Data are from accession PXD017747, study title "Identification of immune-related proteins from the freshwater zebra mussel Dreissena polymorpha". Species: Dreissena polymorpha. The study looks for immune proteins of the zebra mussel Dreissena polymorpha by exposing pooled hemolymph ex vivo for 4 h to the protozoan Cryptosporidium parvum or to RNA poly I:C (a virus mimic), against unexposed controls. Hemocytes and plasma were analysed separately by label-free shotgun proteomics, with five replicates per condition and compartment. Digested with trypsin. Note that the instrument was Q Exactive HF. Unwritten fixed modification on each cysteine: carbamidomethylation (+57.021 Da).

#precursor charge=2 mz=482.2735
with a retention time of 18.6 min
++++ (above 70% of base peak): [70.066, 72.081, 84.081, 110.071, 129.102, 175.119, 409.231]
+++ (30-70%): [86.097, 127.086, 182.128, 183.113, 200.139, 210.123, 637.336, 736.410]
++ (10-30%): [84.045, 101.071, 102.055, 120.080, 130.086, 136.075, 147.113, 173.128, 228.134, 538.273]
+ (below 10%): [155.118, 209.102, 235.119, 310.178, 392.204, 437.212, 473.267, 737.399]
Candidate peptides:
* QVVVEPHR	99%
Molecular formula: C42H70N14O12
Mass error: +2.8 ppm
Matched intensity: 57%
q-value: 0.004
Protein: rRNA 2'-O-methyltransferase fibrillarin (DPMN_058230, A0A9D4HF98)
Species: Dreissena polymorpha
Precursor neutral mass: 962.532 Da
Order not shown by the fragments: Q1-V2, P6-H7
Fragment assignments: 175.119 -> y1 | 110.071 -> Imm-H | 72.081 -> Imm-V | 70.066 -> Imm-P | 409.231 -> y3 | 736.410 -> y6 | 637.336 -> y5 | 200.139 -> a2 | 210.123 -> b2-H2O | 84.045 -> Imm-E-H2O | 101.071 -> a1 | 538.273 -> y4 | 228.134 -> b2 | 102.055 -> Imm-E | 392.204 -> y3-NH3 | 310.178 -> b3-NH3 | 235.119 -> internal PH | 473.267 -> precursor-H2O++